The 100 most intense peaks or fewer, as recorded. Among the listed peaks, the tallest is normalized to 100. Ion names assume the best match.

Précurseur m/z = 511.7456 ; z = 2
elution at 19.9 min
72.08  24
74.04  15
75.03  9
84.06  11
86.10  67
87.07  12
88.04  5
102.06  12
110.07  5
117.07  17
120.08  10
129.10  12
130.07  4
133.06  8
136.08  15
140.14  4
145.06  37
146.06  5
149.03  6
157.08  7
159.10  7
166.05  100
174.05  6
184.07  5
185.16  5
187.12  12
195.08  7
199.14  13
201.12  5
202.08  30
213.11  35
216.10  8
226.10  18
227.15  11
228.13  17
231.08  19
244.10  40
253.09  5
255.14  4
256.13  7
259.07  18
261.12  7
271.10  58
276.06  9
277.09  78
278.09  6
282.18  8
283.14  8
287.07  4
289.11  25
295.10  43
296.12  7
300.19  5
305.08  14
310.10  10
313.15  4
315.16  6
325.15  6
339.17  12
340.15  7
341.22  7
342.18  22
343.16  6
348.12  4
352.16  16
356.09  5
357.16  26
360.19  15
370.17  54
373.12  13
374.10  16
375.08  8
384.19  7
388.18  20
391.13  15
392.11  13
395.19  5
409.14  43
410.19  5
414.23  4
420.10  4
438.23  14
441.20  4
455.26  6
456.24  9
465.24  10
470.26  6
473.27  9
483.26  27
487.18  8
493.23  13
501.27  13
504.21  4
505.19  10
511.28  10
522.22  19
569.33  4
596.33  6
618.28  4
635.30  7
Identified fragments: 166.05 = y1 +M[Oxidation]; 295.10 = y2 +E; 409.14 = y3 +N; 522.22 = y4 +L; 635.30 = y5 +L; 145.06 = b2 +SG; 202.08 = b3 +G; 289.11 = b4 +S; 388.18 = b5 +V; 501.27 = b6 +L; 277.09 = y2-18; 391.13 = y3-18; 392.11 = y3-17; 504.21 = y4-18; 505.19 = y4-17; 618.28 = y5-17; 184.07 = b3-18; 271.10 = b4-18; 370.17 = b5-18; 483.26 = b6-18; 596.33 = b7-18; 117.07 = a2; 261.12 = a4; 360.19 = a5; 473.27 = a6; 228.13 = LN internal; 282.18 = SVL-18 internal; 300.19 = SVL internal; 341.22 = LLN internal; 470.26 = LLNE internal; 72.08 = V immonium; 86.10 = L/I immonium; 102.06 = E immonium; 278.09 = y2-18 isotope
Suggested sequence: SGGSVLLNEM[Oxidation] (prob. 99%)
Mods: oxidation on M10 | Formula: C41H71N11O17S | Intensity explained: 55% | Bonds covered: 8 of 9 | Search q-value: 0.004 | Protein: Mucin-2 (Muc2, Q80Z19) | Position in protein: 460-469 | Measured neutral mass: 1021.477 Da | Specificity: one end was not made by the enzyme | Residues the ladder does not order: S1-G2

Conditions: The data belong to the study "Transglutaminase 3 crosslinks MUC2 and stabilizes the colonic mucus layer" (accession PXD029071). organism=Mus musculus. The study asks whether transglutaminase 3 (TGM3) cross-links the MUC2 mucin and stabilizes the colonic mucus layer. Colonic mucus from wild-type and Tgm3 knockout mice was separated by composite agarose-PAGE, and MUC2 bands were excised and analysed by LC-MS/MS to characterise the mucin. Experimental condition: strain: C57BL/6N; material: colonic mucus, MUC2 gel band; genotype: wild type. Proteins were subjected to digestion with trypsin. Data acquired on Q Exactive HF.